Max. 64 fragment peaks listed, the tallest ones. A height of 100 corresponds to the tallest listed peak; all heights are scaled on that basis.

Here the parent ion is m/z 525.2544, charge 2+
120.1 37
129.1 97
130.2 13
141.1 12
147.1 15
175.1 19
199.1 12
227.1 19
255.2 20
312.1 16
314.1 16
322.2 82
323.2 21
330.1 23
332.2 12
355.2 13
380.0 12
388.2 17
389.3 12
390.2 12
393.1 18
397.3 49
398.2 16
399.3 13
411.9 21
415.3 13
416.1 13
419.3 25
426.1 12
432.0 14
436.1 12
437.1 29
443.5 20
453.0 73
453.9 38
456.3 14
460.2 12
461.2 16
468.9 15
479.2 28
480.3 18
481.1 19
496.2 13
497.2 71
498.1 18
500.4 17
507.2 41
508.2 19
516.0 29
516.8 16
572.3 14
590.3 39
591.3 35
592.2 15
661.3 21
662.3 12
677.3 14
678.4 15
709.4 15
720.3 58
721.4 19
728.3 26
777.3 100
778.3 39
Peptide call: GSKGPGEDFR - very strong
Molecular formula: C44H68N14O16
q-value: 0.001
Taxon: Homo sapiens
Annotation: 120.1 (Imm-F) | 175.1 (y(1)) | 255.2 (b(3)-H2O) | 312.1 (b(4)-H2O or y(5)^2+) | 322.2 (y(2)) | 330.1 (b(4)) | 437.1 (y(3)) | 497.2 (y(9)^2+) | 720.3 (y(6)) | 721.4 (y(6) 13C) | 728.3 (b(8)) | 777.3 (y(7)) | 778.3 (y(7) 13C)

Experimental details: Sampled organism(s): Homo sapiens. CSF (1 mL) taken before anesthetic administration, centrifuged within one hour, stored at -80 °C; label-free LC-MS/MS on an Orbitrap Fusion Lumos. Conditions of this sample: material: cerebrospinal fluid; clinical group: non-pregnant. Protease for the digest: trypsin. These are HCD spectra acquired on Orbitrap Fusion Lumos. Low-resolution MS/MS; allow 0.5 m/z on fragment masses.